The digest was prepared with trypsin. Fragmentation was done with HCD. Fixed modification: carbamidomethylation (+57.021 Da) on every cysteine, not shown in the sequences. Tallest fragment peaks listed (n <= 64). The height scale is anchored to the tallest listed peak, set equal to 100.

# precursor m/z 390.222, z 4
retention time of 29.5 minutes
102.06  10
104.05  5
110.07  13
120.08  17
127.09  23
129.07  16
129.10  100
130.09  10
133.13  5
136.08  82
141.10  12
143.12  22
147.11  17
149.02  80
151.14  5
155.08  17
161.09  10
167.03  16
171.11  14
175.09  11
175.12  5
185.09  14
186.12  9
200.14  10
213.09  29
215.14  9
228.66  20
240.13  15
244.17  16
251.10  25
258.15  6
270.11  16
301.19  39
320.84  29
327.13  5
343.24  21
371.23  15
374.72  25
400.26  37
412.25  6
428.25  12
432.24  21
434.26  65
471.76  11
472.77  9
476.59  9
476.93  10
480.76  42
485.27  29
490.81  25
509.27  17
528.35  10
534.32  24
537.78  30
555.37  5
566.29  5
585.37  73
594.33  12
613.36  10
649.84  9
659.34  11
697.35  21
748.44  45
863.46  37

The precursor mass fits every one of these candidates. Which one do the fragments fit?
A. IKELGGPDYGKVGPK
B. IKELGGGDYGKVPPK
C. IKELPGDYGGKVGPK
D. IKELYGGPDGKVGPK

Answer: A

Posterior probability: 99%
Identified fragments: 102.06 is immonium E; 127.09 is internal GP-CO; 129.10 is y1-H2O; 130.09 is y1-NH3; 136.08 is immonium Y; 143.12 is internal LG-CO; 147.11 is y1; 155.08 is internal GP; 171.11 is internal LG; 185.09 is internal PD-CO; 186.12 is internal GK; 213.09 is internal PD; 240.13 is internal KE-H2O; 244.17 is y2; 258.15 is internal KE; 270.11 is internal GPD; 301.19 is y3; 320.84 is y9^3+; 327.13 is internal GGPD; 343.24 is a3; 371.23 is b3; 374.72 is y7^2+; 400.26 is y4; 428.25 is internal KELG; 432.24 is y8^2+; 471.76 is y9-H2O^2+; 480.76 is y9^2+; 509.27 is y10^2+; 528.35 is y5; 537.78 is y11^2+; 585.37 is y6; 594.33 is y12^2+; 649.84 is y13-H2O^2+; 748.44 is y7; 863.46 is y8